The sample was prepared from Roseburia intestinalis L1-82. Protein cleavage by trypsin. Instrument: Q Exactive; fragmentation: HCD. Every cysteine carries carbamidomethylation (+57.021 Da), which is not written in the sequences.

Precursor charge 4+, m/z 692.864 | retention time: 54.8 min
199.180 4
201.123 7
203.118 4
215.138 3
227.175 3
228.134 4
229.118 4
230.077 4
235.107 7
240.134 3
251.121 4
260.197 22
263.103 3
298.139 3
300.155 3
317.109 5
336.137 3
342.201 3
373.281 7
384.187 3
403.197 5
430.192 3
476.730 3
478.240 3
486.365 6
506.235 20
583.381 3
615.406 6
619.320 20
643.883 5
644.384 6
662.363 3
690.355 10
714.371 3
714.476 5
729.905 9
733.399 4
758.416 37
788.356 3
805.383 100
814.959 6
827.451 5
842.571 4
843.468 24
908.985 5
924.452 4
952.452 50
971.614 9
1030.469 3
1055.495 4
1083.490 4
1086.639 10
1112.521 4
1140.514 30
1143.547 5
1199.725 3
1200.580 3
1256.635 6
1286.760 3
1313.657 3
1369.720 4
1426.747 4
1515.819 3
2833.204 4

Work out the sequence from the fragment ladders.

The neutral mass calculated from the precursor m/z 692.864 and charge 4+ is 2767.427 Da.

Reading the y ions from the C-terminus, with water plus a proton (19.018) as the start:
y2 260.197: +241.179 = a mass that would fit K + L/I
y3 373.281: +113.084 = L/I
y4 486.365: +113.084 = L/I
y5 615.406: +129.041 = E
y6 714.476: +99.070 = V
y7 842.571: +128.095 = K
y8 971.614: +129.043 = E
y9 1086.639: +115.025 = D
y10 1199.725: +113.086 = L/I
y11 1286.760: +87.035 = S
y? 1515.819: +229.059 = a mass that would fit D + N
Last y ion to whole peptide (MH+): 1252.62 = a gap, not read here

The b-ion series, read from the N-terminus, with a start of 1.007 (one proton):
b? 506.235: +505.228 = a gap, not read here
b? 619.320: +113.085 = L/I
b? 690.355: +71.035 = A
b? 805.383: +115.028 = D
b? 952.452: +147.069 = F
b? 1083.490: +131.038 = M
b? 1140.514: +57.024 = G

b 1140.514 plus y 1515.819 differs from the neutral mass plus two protons by 113.11 = L/I

These steps get as far as [505.228]LADFMGL[229.059]SLDEKVELL[241.179], leaving the gaps open. L stands for leucine or isoleucine, which have the same mass.

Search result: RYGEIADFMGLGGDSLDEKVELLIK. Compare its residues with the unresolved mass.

505.228 Da is RYGE, whose residues add up to 505.228.
229.059 Da is GGD, whose residues add up to 229.070.
241.179 Da is IK, whose residues add up to 241.179.
Whole peptide: calculated 2767.410 Da, measured 2767.427.

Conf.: near certain, 99%
What each peak is:
199.180	internal-LL-CO
201.123	internal-SL
227.175	internal-LL
228.134	internal-GLG
229.118	internal-LD
230.077	internal-GGD
235.107	internal-DF-CO
260.197	y2
263.103	internal-DF
300.155	internal-GEI
317.109	internal-GGDS
336.137	internal-FMG
342.201	internal-VEL
373.281	y3
403.197	b7^2
476.730	b8^2
478.240	a4
486.365	y4
506.235	b4
615.406	y5
619.320	b5
643.883	y11^2
644.384	y11^2 iso1
662.363	a6
690.355	b6
714.476	y6
729.905	y13^2
758.416	y14^2
788.356	b7-NH3
805.383	b7
814.959	y15^2
842.571	y7
843.468	y16^2
908.985	y17^2
924.452	a8
952.452	b8
971.614	y8
1055.495	a9
1083.490	b9
1086.639	y9
1112.521	a10
1140.514	b10
1199.725	y10
1286.760	y11
1515.819	y14